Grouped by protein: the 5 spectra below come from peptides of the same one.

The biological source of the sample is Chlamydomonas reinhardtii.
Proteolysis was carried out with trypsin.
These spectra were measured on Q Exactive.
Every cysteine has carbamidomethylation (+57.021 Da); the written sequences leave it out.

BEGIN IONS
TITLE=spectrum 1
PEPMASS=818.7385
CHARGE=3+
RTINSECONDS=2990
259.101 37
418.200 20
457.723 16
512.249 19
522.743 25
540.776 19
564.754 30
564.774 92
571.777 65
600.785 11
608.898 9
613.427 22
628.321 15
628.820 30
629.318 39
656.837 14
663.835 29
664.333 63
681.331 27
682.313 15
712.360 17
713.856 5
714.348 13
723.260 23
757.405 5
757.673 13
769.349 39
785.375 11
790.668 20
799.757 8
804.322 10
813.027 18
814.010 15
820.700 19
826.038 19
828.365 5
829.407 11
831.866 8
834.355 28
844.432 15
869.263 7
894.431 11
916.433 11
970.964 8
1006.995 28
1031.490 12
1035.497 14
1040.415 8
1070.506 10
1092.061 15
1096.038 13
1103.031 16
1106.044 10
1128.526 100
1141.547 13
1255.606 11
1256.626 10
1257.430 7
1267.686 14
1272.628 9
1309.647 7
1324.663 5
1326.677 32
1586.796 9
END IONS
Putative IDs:
1. TAAAQEGRELDLAPYVSTYGADR (prob. 0.99)
Ions assigned: y4 = 418.200, b9 2+ = 457.723, y10 2+ = 564.774, b11 2+ = 571.777, b12 2+ = 628.321, y12 2+ = 656.837, b13 2+ = 663.835, y6 = 682.313, b14 2+ = 712.360, y13 2+ = 714.348, y7 = 769.349, b8 = 785.375, y9 = 1031.490, y19 2+ = 1070.506, y20 2+ = 1106.044, y10 = 1128.526, y21 2+ = 1141.547, b12 = 1255.606, b13-NH3 = 1309.647, b13 = 1326.677, b15 = 1586.796

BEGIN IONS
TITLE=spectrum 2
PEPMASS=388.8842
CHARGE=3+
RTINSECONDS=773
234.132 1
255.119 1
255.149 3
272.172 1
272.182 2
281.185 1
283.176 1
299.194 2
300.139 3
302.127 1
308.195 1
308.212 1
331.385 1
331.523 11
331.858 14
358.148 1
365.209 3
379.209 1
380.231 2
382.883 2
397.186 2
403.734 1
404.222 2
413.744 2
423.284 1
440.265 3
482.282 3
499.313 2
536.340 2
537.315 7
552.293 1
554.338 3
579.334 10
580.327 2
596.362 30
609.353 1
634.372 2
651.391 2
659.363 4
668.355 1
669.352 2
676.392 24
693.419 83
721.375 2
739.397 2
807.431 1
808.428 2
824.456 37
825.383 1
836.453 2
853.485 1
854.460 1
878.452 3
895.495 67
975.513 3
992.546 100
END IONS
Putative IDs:
1. ATPAMPPARPR (prob. 0.99)
Ions assigned: y2 = 272.172, internal-PAM = 300.139, y9 3+ = 331.523, p-H2O 3+ = 382.883, y7-NH3 2+ = 404.222, y4-NH3 = 482.282, y4 = 499.313, y5-NH3 = 579.334, y5 = 596.362, y6-NH3 = 676.392, y6 = 693.419, y7-NH3 = 807.431, y7 = 824.456, y8 = 895.495, y9-NH3 = 975.513, y9 = 992.546

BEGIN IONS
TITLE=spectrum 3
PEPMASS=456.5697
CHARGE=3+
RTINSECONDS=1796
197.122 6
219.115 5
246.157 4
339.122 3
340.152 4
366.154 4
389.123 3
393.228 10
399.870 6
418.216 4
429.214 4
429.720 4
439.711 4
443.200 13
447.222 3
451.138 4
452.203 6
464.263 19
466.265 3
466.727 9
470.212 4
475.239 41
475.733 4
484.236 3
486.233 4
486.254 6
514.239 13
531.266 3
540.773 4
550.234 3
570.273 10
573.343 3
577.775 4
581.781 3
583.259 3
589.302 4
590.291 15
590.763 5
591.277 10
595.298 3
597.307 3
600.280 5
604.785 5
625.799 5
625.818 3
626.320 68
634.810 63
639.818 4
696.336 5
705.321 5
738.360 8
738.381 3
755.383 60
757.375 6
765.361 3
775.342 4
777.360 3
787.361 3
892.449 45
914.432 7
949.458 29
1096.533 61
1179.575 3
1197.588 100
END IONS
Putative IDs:
1. VATFGHQYAFAR (prob. 0.99)
Ions assigned: internal-AF = 219.115, y2 = 246.157, y3 = 393.228, y4 = 464.263, y8-NH3 2+ = 466.727, y8 2+ = 475.239, y10-H2O 2+ = 590.291, b6-H2O = 595.298, y11-H2O 2+ = 625.799, y11 2+ = 634.810, y6-NH3 = 738.360, y6 = 755.383, y7 = 892.449, y8 = 949.458, y9 = 1096.533, y10-H2O = 1179.575, y10 = 1197.588

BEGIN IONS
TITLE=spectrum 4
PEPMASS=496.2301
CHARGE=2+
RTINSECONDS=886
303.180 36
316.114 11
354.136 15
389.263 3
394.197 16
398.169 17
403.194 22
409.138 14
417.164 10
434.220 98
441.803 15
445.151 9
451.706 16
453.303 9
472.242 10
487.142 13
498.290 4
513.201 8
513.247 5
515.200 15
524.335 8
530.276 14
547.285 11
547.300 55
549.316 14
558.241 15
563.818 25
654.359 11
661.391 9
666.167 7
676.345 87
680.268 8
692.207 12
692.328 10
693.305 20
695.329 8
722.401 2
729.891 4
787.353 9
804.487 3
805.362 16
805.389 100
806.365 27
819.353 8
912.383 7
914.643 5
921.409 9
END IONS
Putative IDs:
1. ADEELMQR (prob. 0.99)
Ions assigned: y2 = 303.180, b3 = 316.114, y6-H2O 2+ = 394.197, y6 2+ = 403.194, a4 = 417.164, y3 = 434.220, b4 = 445.151, y7-H2O 2+ = 451.706, y4-NH3 = 530.276, y4 = 547.300, b5 = 558.241, y5 = 676.345, y6 = 805.389

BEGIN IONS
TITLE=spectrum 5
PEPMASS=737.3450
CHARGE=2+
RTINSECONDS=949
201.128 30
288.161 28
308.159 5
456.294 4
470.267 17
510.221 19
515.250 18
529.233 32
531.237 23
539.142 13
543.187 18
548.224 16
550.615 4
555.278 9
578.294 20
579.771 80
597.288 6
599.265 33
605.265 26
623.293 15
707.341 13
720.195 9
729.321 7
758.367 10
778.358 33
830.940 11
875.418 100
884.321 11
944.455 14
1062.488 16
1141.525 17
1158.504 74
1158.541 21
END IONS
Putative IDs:
1. DLSPDAPAEASTSGR (prob. 0.99)
Ions assigned: a3 = 288.161, b5-H2O = 510.221, y11 2+ = 531.237, y6 = 578.294, y12 2+ = 579.771, b6 = 599.265, y13 2+ = 623.293, y7 = 707.341, y8 = 778.358, y9 = 875.418, y12-NH3 = 1141.525, y12 = 1158.541

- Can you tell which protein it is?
  Uncharacterized protein (CHLRE_02g077200v5, A0A2K3E093).

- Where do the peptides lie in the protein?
  DLSPDAPAEASTSGR (32-46), ATPAMPPARPR (47-57), TAAAQEGRELDLAPYVSTYGADR (94-116), VATFGHQYAFAR (134-145), ADEELMQR (230-237).

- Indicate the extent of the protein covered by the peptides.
  They cover 25% of the protein, 69 of its 273 residues.